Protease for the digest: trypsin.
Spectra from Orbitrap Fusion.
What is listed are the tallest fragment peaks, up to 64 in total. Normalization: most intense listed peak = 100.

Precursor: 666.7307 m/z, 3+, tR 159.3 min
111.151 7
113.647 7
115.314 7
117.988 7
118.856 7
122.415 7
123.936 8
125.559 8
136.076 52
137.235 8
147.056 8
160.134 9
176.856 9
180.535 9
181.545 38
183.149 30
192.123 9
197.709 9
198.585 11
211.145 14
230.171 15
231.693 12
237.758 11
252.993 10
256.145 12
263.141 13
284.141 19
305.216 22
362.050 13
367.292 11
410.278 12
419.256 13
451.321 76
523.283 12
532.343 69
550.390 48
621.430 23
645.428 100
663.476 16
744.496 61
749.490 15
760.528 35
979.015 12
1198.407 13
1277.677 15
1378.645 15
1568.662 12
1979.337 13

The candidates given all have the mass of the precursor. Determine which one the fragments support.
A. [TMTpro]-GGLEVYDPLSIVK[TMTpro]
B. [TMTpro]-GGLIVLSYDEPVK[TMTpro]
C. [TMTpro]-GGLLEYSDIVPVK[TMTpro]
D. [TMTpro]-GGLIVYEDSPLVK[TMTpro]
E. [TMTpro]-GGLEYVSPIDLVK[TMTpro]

Option D.

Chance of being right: 99%
Fragment assignments: immonium Y = 136.08, internal PL-CO = 183.15, internal PL = 211.15, internal VY = 263.14, whole tag = 305.22, b(2) = 419.26, y(1) = 451.32, b(3) = 532.34, y(2) = 550.39, b(4) = 645.43, y(3) = 663.48, b(5) = 744.50, y(4) = 760.53